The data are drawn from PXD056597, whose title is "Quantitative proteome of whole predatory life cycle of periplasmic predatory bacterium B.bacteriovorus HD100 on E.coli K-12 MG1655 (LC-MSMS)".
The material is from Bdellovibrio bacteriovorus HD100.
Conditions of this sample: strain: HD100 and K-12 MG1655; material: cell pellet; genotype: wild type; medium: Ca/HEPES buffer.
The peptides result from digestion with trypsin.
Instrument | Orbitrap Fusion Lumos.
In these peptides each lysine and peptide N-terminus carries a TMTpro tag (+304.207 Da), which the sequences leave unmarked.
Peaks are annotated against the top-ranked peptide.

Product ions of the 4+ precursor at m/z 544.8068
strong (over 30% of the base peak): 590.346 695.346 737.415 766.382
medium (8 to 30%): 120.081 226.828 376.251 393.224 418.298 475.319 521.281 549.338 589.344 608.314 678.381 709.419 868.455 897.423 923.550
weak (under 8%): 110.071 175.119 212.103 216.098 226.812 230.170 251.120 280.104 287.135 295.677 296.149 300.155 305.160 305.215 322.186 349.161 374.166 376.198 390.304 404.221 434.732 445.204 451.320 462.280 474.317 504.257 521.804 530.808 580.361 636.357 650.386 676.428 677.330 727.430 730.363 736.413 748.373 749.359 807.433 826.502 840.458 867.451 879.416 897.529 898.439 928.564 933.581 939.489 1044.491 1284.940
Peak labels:
451.32  y1 +K
580.36  y2 +E
727.43  y3 +F
826.50  y4 +V
923.55  y5 +P
462.28  y5²⁺
530.81  y6²⁺ +H
636.36  y8²⁺ +PN
418.30  b1 +I
549.34  b2 +M
678.38  b3 +E
709.42  y3-H2O
521.80  y6-H2O²⁺
390.30  a1
650.39  a3
349.16  internal PNH
110.07  immonium H
120.08  immonium F
305.22  cleaved tag
Best match: IMEINPNHPVFEK (99%)
Mods: only the fixed ones; Calculated mass: 2175.2007 Da; Error: -1.2 ppm; Cleavages seen: 10 of 12; From protein: Chaperone protein HtpG (htpG, P61184); Protein positions: 562-574; Observed mass: 2175.198 Da; Residues the ladder does not order: I4-N5, P6-N7
Probable co-eluting peptide: AVDFMASSQAFR/3 at m/z 545.28, with y1 175.12, y2 322.19, y3 393.22, b2 475.32, y4 521.28, b3 590.35, y5 608.31, y6 695.35, b4 737.42, y7 766.38, b5 868.46, y8 897.42, b6 939.49, y9 1044.49